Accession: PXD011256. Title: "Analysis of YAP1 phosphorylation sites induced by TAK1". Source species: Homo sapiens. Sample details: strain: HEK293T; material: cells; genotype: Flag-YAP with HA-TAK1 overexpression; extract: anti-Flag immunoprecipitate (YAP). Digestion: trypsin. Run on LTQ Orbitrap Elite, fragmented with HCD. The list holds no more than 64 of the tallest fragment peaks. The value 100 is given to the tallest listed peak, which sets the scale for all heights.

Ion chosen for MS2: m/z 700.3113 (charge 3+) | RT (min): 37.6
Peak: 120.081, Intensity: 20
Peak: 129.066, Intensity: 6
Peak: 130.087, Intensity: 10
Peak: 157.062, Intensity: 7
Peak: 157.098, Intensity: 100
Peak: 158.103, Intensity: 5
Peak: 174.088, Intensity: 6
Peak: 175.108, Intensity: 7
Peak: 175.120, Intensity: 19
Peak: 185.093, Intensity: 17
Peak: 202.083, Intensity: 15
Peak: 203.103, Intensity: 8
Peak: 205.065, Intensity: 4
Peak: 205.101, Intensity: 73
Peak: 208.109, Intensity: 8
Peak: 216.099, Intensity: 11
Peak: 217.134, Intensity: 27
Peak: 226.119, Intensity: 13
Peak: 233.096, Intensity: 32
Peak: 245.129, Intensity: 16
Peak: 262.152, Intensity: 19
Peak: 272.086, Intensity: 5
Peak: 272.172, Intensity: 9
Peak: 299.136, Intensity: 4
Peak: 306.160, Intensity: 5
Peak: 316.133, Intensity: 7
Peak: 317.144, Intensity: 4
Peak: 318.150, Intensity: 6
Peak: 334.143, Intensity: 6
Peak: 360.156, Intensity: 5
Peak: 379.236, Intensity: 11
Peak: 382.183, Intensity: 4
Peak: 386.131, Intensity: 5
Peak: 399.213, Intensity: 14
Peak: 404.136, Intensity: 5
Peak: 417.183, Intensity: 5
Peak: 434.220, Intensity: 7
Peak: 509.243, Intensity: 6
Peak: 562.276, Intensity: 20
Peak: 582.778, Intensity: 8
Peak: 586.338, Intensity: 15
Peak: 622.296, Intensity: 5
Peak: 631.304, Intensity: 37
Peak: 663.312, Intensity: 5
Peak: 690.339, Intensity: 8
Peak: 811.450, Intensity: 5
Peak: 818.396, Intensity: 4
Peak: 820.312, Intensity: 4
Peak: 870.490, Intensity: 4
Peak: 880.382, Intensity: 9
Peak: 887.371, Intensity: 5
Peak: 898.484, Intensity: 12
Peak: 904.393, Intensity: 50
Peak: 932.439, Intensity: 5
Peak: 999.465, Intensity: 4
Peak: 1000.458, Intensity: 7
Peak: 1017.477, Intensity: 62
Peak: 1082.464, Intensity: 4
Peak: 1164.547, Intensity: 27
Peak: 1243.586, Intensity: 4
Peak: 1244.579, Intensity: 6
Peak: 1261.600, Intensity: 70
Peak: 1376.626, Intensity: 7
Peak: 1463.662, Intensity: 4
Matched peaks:
* 120.081 = immonium F
* 174.088 = int. NS-CO
* 175.108 = int. TT-CO
* 175.120 = y1
* 185.093 = int. TT-H2O
* 202.083 = int. NS
* 203.103 = int. TT
* 205.101 = a2
* 216.099 = int. TN
* 217.134 = int. PF-CO
* 233.096 = b2
* 245.129 = int. PF
* 262.152 = y2
* 316.133 = b3-H2O
* 334.143 = b3
* 360.156 = int. DPF
* 382.183 = y3-NH3
* 399.213 = y3
* 417.183 = b4-H2O
* 509.243 = y9++
* 562.276 = y4
* 582.778 = y10++
* 622.296 = y11-H2O++
* 631.304 = y11++
* 820.312 = b8-H2O
* 887.371 = y8-NH3
* 904.393 = y8
* 999.465 = y9-H2O
* 1000.458 = y9-NH3
* 1017.477 = y9
* 1164.547 = y10
* 1243.586 = y11-H2O
* 1244.579 = y11-NH3
* 1261.600 = y11
* 1376.626 = y12
* 1463.662 = y13
Assignment: TMTTNSSDPFLN(-17.03)SGTYHSR
Estimated confidence: 0.70
Measured neutral mass: 2097.912 Da